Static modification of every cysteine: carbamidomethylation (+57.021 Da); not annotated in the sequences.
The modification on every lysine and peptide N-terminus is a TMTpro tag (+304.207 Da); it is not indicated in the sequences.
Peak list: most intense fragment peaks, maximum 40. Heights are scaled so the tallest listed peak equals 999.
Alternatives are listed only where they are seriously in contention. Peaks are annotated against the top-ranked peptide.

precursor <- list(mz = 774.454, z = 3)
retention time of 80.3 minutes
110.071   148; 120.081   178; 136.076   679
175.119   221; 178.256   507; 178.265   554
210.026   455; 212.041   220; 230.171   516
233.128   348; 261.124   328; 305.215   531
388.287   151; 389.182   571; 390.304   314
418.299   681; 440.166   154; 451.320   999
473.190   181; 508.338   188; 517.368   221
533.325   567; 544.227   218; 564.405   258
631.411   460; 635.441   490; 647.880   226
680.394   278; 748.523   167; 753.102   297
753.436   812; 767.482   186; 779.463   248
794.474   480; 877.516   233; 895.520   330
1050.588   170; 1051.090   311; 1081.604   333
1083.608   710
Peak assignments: 451.320 y(1), 418.299 b(1), 533.325 b(2), 680.394 b(3), 779.463 b(4), 390.304 a(1), 120.081 imm. F, 305.215 cleaved tag
Proposed peptide: IDFVGELNDKMK
Conf.: very likely
PTMs: only the fixed ones
Formula: C86[13C]21H176N18[15N]6O29S
Calculated monoisotopic mass: 2320.3282 Da
Explained intensity: 25%
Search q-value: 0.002
Protein match: Puromycin-sensitive aminopeptidase (Npepps, Q11011)
Measured neutral mass: 2320.340 Da
Order taken from the database: G5-M11

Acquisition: Organism of origin: Mus musculus. The sample: material: heart. Proteins were subjected to digestion with trypsin. These are HCD spectra acquired on Orbitrap Fusion Lumos.